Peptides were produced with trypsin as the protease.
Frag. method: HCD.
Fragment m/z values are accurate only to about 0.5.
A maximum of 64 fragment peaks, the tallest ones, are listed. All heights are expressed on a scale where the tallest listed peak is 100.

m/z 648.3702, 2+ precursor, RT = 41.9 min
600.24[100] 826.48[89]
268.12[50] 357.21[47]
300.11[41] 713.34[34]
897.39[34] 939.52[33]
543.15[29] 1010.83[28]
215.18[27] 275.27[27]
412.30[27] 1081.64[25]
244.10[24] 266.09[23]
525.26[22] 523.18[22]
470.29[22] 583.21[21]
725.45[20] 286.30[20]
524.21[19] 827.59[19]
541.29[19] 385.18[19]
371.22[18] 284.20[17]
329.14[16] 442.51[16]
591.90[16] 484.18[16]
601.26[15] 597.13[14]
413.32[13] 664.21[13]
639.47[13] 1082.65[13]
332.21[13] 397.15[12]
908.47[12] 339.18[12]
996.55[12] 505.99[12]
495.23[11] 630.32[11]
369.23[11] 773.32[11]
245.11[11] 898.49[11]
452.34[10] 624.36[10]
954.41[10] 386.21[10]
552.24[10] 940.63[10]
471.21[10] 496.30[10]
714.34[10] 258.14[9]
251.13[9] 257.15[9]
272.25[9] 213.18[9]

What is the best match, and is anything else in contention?
GEIVALLGPNGAGK
Confidence: 0.99
Alternatives: none

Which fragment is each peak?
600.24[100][y7] 826.48[89][y9]
268.12[50][?] 357.21[47][y8 2+]
300.11[41][b3] 713.34[34][y8]
897.39[34][y10] 939.52[33][?]
543.15[29][y6] 1010.83[28][?]
215.18[27][?] 275.27[27][y3]
412.30[27][?] 1081.64[25][?]
244.10[24][?] 266.09[23][?]
525.26[22][y6-H2O] 523.18[22][?]
470.29[22][b5] 583.21[21][b6]
725.45[20][?] 286.30[20][?]
524.21[19][?] 827.59[19][y9 isotope]
541.29[19][?] 385.18[19][?]
371.22[18][a4] 284.20[17][?]
329.14[16][?] 442.51[16][?]
591.90[16][?] 484.18[16][?]
601.26[15][y7 isotope] 597.13[14][?]
413.32[13][?] 664.21[13][?]
639.47[13][p-H2O 2+] 1082.65[13][?]
332.21[13][y4] 397.15[12][?]
908.47[12][?] 339.18[12][?]
996.55[12][y11] 505.99[12][?]
495.23[11][?] 630.32[11][?]
369.23[11][?] 773.32[11][?]
245.11[11][?] 898.49[11][y10 isotope]
452.34[10][b5-H2O] 624.36[10][?]
954.41[10][?] 386.21[10][?]
552.24[10][?] 940.63[10][?]
471.21[10][b5 isotope] 496.30[10][?]
714.34[10][y8 isotope] 258.14[9][y3-NH3]
251.13[9][?] 257.15[9][y3-H2O]
272.25[9][a3] 213.18[9][?]

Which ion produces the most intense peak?
m/z 600.24, ion y7, the last 7 residues (GPNGAGK), charge 1+.

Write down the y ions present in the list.
y3, y4, y6, y7, y8, y9, y10 and y11.